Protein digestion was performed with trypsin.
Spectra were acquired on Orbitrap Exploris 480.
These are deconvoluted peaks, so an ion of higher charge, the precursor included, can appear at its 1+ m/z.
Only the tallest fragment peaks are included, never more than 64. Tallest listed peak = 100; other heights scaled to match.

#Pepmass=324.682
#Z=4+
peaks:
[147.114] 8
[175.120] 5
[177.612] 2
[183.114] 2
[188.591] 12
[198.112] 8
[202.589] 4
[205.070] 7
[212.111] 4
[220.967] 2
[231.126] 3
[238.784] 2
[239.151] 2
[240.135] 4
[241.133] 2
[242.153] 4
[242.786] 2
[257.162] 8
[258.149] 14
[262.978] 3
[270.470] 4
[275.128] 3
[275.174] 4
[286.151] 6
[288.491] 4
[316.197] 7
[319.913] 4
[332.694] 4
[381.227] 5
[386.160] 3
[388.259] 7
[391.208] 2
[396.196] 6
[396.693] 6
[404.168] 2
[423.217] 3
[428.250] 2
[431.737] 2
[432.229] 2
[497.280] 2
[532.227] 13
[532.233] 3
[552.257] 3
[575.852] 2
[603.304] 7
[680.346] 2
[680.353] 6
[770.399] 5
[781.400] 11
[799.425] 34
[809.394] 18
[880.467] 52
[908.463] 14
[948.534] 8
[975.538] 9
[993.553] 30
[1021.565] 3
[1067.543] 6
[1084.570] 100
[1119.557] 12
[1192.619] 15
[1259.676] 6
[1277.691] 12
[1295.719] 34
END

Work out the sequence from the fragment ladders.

The precursor's neutral mass is 1294.699 Da, given m/z 324.682 and charge 4+.

We read the y series from the C-terminus, starting from water plus a proton (19.018):
y1 147.114: +128.096 = K
y2 275.174: +128.060 = Q
y3 388.259: +113.085 = L/I
Interval from the last y ion to the full peptide (MH+): 907.45 = an unresolved gap

b series | from N-terminus | start H+ (1.007):
b2 286.151: +285.144 = a gap that fits E + R, or V + W (order open)
b3 423.217: +137.066 = H
b4 552.257: +129.040 = E
b5 680.346: +128.089 = K
b6 809.394: +129.048 = E
b7 908.463: +99.069 = V
b8 1021.565: +113.102 = L/I
MH+ - H2O - last b ion: 256.13 = possibly Q + Q

From these steps alone: [285.144 Da]HEKEVLQK. Each L may be isoleucine.

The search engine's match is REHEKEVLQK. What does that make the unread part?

- RE: calculated 285.144, observed 285.144
Calculated mass 1294.699 Da; observed 1294.699 Da.

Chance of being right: 0.99
Identified fragments:
- y1, 147.114
- b3++, 212.111
- y2-H2O, 257.162
- y2-NH3, 258.149
- b6+++, 270.470
- y2, 275.174
- b2, 286.151
- y3, 388.259
- b6-H2O++, 396.196
- b6-NH3++, 396.693
- b3, 423.217
- y7-H2O++, 428.250
- y8-NH3++, 497.280
- b4, 552.257
- b5, 680.346
- a6, 781.400
- b6, 809.394
- a7, 880.467
- b7, 908.463
- y8-NH3, 993.553
- b8, 1021.565
- parent, 1295.719